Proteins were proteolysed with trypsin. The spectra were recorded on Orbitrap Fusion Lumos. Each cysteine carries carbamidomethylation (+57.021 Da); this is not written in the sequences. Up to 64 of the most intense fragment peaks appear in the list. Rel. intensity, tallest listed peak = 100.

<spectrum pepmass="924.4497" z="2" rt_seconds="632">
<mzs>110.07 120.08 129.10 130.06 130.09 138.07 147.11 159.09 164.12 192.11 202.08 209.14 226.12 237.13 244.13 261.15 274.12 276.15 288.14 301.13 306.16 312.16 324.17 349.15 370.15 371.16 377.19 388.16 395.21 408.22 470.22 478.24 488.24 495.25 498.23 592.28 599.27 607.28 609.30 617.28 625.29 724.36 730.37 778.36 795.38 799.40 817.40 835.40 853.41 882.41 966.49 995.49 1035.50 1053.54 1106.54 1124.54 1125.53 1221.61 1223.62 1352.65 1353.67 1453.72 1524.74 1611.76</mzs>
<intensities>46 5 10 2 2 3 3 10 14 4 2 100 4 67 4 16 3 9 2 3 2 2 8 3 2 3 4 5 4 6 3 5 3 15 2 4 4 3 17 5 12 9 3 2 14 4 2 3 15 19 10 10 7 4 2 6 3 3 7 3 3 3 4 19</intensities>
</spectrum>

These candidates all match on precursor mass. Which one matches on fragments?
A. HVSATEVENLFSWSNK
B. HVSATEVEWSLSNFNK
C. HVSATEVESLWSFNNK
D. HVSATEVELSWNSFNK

Select D (HVSATEVELSWNSFNK).

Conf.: 0.99
Explained peaks: 209.14 = a2, 237.13 = b2, 110.07 = imm. H, 882.41 = y7, 1611.76 = y14, 609.30 = y5, 261.15 = y2, 853.41 = b8, 495.25 = y4, 795.38 = y6, 625.29 = b6, 966.49 = b9, 995.49 = y8, 129.10 = y1-H2O, 159.09 = imm. W, 724.36 = b7, 324.17 = b3, 1223.62 = y10, 1035.50 = b10-H2O, 1124.54 = y9, 408.22 = y3, 120.08 = imm. F, 388.16 = internal-SWN, 478.24 = b5-H2O, 1524.74 = y13, 1053.54 = b10, 395.21 = b4, 592.28 = y5-NH3, 244.13 = y2-NH3, 377.19 = b4-H2O, 274.12 = internal-SW, 349.15 = internal-NSF, 147.11 = y1, 607.28 = b6-H2O, 301.13 = internal-WN, 1453.72 = y12, 835.40 = b8-H2O, 1352.65 = y11, 1221.61 = b11-H2O, 306.16 = b3-H2O, 202.08 = internal-NS, 778.36 = y6-NH3, 1106.54 = y9-H2O, 130.09 = y1-NH3